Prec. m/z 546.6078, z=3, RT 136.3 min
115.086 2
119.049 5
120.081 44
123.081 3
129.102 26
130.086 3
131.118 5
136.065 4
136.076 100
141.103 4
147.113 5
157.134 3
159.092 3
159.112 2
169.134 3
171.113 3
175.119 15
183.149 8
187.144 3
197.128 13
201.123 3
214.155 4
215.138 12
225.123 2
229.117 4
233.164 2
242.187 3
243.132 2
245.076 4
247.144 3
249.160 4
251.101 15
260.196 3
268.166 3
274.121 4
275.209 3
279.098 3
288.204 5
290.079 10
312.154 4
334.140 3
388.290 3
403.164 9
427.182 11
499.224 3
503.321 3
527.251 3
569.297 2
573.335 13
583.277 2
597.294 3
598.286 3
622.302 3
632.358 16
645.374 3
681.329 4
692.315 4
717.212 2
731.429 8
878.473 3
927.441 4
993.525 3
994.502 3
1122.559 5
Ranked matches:
* LC[Carbamidomethyl]ELEDFVEDLKK - 99%
Precursor error: -0.2 ppm | Cleavages seen: 10 of 12 | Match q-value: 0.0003 | Observed mass: 1636.802 Da | Stretches of unproven order: L1-C2, D6-F7
Ions assigned:
147.113 y1 +K
275.209 y2 +K
388.290 y3 +L
503.321 y4 +D
632.358 y5 +E
731.429 y6 +V
993.525 y8 +DF
1122.559 y9 +E
274.121 b2 +LC[Carbamidomethyl]
403.164 b3 +E
129.102 y1-18
130.086 y1-17
120.081 imm. F

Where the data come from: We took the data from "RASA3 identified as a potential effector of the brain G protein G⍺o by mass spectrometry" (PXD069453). Taxonomy: Mus musculus. Experimental condition: material: whole brain lysate immunoprecipitate; treatment: control IgG IP; extract: gel plug in-gel tryptic digest. Peptides were generated by digestion with trypsin. The measurements used Q Exactive Plus as the mass spectrometer and HCD for fragmentation.